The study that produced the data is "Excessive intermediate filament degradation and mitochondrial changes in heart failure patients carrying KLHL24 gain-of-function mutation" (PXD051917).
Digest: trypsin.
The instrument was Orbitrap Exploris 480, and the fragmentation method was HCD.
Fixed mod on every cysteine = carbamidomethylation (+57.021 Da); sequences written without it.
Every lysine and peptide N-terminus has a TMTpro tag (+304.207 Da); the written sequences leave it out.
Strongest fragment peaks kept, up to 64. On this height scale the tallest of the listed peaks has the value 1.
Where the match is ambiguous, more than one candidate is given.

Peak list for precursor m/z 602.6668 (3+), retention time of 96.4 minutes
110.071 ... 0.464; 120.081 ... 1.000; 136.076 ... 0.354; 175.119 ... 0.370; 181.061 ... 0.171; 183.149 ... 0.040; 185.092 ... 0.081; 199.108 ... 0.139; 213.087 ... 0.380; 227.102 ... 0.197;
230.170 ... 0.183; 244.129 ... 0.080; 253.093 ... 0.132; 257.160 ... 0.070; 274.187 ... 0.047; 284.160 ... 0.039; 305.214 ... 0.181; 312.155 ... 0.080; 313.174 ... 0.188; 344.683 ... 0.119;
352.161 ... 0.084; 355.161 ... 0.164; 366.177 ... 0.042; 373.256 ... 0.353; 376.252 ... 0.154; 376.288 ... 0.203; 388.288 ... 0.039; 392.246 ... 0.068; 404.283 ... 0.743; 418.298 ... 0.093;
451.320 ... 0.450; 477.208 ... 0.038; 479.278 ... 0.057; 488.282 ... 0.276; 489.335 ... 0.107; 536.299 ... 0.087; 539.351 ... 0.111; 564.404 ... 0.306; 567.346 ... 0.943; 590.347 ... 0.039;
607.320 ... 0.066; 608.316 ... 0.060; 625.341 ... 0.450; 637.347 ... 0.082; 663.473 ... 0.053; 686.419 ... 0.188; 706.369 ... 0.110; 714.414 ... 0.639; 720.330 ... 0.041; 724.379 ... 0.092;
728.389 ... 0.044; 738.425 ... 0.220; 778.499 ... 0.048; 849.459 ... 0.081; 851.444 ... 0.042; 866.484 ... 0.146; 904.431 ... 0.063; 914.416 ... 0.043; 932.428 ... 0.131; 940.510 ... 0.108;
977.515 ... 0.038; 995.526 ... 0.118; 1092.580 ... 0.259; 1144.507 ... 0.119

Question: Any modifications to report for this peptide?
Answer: No reportable modification.

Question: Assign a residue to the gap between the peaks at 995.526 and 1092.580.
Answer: The gap amounts to 97.054; the matching residue is proline (P) at residue mass 97.053.

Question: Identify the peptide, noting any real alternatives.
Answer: VYFPEQIHDVVR
Est. probability: 99%
Could also be: none close

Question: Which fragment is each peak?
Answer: 175.119 [y1]; 274.187 [y2]; 373.256 [y3]; 488.282 [y4]; 625.341 [y5]; 313.174 [y5^2+]; 738.425 [y6]; 866.484 [y7]; 995.526 [y8]; 1092.580 [y9]; 404.283 [b1]; 567.346 [b2]; 714.414 [b3]; 940.510 [b5]; 257.160 [y2-NH3]; 608.316 [y5-NH3]; 849.459 [y7-NH3]; 977.515 [y8-H2O]; 376.288 [a1]; 539.351 [a2]; 686.419 [a3]; 199.108 [internal-PE-CO]; 227.102 [internal-PE]; 253.093 [internal-HD]; 352.161 [internal-HDV]; 355.161 [internal-PEQ]; 366.177 [internal-IHD]; 720.330 [internal-PEQIHD]; 110.071 [immonium H]; 120.081 [immonium F]; 136.076 [immonium Y]; 305.214 [cleaved tag]

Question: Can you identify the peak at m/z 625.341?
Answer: You are looking at y5 at m/z 625.341, which corresponds to the last 5 residues (HDVVR), charge 1+.

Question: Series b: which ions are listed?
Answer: b1, b2, b3 and b5.

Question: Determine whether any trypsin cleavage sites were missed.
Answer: No missed cleavages.

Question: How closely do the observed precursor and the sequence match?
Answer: Calc. m/z 602.6672, error -0.6 ppm.